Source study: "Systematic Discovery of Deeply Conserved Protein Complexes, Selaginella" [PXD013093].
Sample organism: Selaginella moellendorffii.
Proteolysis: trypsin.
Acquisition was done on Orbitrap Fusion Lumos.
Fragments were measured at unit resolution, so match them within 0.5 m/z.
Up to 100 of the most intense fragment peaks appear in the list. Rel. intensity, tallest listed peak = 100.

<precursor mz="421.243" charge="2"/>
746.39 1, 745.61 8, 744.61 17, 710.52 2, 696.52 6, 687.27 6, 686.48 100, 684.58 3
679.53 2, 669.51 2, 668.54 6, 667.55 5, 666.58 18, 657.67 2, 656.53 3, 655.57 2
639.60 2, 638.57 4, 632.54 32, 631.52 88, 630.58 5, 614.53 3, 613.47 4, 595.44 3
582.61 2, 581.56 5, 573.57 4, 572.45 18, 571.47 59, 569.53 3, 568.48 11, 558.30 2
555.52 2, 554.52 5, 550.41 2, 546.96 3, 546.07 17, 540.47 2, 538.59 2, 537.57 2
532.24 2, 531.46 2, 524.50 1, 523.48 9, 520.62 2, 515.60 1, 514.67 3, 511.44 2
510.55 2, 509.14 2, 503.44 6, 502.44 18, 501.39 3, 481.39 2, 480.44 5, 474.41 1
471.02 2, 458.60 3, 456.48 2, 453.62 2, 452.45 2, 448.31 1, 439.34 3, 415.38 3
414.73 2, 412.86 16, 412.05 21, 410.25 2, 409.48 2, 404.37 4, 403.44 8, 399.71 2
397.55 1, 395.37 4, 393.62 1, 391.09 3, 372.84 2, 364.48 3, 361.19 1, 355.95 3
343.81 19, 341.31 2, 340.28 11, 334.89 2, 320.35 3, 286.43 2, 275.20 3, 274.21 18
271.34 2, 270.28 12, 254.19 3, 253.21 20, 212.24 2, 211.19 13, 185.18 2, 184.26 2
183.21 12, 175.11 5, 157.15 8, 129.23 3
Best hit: PLEVEVR (prob. 0.99)
Mods: none; Molecular formula: C37H64N10O12; Calculated monoisotopic mass: 840.4705 Da; Intensity explained: 34%; Measured neutral mass: 840.471 Da; Residues the ladder does not order: none
Matched peaks: a2 = 183.21; b2 = 211.19; y2 = 274.21; b3 = 340.28; y3 = 403.44; b4 = 439.34; y4 = 502.44; y4 isotope = 503.44; b5 = 568.48; b5 isotope = 569.53; y5-H2O = 613.47; y5 = 631.52; y5 isotope = 632.54; b6 = 667.55; y6 = 744.61; y6 isotope = 745.61